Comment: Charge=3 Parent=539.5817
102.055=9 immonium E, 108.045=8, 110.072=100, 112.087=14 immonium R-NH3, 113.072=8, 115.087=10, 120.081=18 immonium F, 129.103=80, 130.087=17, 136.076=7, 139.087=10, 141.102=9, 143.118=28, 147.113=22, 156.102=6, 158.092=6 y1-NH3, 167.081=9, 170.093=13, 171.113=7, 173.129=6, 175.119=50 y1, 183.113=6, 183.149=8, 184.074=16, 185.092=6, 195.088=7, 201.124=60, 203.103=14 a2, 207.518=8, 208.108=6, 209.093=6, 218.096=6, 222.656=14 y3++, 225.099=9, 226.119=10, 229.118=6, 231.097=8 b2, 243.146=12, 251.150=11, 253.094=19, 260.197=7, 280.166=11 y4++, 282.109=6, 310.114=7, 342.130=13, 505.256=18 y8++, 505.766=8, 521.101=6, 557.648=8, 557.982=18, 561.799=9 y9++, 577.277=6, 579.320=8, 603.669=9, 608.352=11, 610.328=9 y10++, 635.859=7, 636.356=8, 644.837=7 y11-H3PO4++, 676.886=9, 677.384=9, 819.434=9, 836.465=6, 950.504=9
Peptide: TES[+79.9663]PLSEFSDLRR, 0.99
Mods: phosphorylation on S3; Elemental formula: C65H106N19O27P; Calculated monoisotopic mass: 1615.7243 Da; Mass error: -0.6 ppm; Protein: non-specific serine/threonine protein kinase (stk-12, Q7S2I4); Taxon: Neurospora crassa; Observed mass: 1615.723 Da

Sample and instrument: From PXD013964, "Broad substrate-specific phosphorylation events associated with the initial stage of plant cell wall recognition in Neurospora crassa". The material is from Neurospora crassa. Recorded for this sample: strain: FGSC 2489; genotype: wild type; medium: Vogel's salts, pre-grown on 2% sucrose; treatment: D-galacturonic acid + L-rhamnose; dose: 1 mM each; time: 2 minute; extract: IMAC phosphopeptide enrichment. Digestion was done with trypsin. Acquisition was done on Q Exactive.